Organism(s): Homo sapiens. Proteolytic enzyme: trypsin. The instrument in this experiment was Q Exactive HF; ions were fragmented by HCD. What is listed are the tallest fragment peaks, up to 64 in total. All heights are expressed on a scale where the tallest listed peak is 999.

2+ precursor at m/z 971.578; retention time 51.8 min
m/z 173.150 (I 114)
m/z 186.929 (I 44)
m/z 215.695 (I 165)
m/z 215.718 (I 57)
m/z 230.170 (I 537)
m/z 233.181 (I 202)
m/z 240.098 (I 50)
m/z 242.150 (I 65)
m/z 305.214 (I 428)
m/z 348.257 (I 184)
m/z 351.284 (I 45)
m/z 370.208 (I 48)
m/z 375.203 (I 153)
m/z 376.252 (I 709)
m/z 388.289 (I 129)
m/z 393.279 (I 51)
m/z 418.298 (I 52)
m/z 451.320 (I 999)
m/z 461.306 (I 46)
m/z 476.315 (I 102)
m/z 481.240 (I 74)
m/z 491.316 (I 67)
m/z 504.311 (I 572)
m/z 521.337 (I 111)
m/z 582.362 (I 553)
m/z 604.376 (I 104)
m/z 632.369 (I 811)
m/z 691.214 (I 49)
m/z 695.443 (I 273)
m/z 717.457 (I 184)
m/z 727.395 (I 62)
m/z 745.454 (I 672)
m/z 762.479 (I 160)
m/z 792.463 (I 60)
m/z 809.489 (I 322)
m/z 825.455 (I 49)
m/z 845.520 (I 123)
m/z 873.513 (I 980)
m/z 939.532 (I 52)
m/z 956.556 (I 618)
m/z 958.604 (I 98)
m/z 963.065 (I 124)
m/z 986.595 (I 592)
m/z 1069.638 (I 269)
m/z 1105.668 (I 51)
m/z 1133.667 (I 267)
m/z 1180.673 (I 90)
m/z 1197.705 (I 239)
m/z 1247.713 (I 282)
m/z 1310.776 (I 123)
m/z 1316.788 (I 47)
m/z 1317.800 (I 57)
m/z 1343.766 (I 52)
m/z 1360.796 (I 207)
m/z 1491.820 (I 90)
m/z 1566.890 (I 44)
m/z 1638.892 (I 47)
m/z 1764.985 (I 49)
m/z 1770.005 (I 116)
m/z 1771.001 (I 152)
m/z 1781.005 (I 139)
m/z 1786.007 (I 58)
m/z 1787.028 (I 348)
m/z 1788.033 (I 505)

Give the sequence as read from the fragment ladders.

Neutral precursor mass: 1941.141 Da, from m/z 971.578 at charge 2+.

The y series goes from the C-terminus, and its starting value is water plus a proton (19.018):
y1 451.320: +432.302 = K(+304.21)
y2 582.362: +131.042 = M
y3 695.443: +113.081 = L/I
y4 809.489: +114.046 = N
y5 956.556: +147.067 = F
y6 1069.638: +113.082 = L/I
y7 1197.705: +128.067 = Q
y8 1310.776: +113.071 = L/I
y10 1566.890: +256.114 = perhaps Q + Q
The last y ion falls 375.26 short of MH+, which corresponds to A with the terminal +304.21

b series (read from the N-terminus; start 1.007, a proton):
b1 376.252: +375.245 = A with the terminal +304.21
b2 504.311: +128.059 = Q
b3 632.369: +128.058 = Q
b4 745.454: +113.085 = L/I
b5 873.513: +128.059 = Q
b6 986.595: +113.082 = L/I
b7 1133.667: +147.072 = F
b8 1247.713: +114.046 = N
b9 1360.796: +113.083 = L/I
b10 1491.820: +131.024 = M
The whole peptide (MH+ - H2O) lies 432.32 above the last b ion, matching K(+304.21)

Match = [TMTpro]-AQQLQIFNLMK[TMTpro], mass (calc.) = 1941.137 Da. The masses do not tell L from I, so that choice is not read from the ladders.

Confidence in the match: 0.99
Fragment ions: y1 451.320; y2 582.362; y3 695.443; y4 809.489; y5 956.556; y6 1069.638; y7 1197.705; y8 1310.776; y10 1566.890; b1 376.252; b2 504.311; b3 632.369; b4 745.454; b5 873.513; b6 986.595; b7 1133.667; b8 1247.713; b9 1360.796; b10 1491.820; y4-NH3 792.463; y5-NH3 939.532; y7-NH3 1180.673; b9-NH3 1343.766; a1 348.257; a2 476.315; a3 604.376; a4 717.457; a5 845.520; a6 958.604; a7 1105.668; parent-NH3 2+ 963.065; int. QL 242.150; int. QQL 370.208; int. IFN 375.203; tag ion 305.214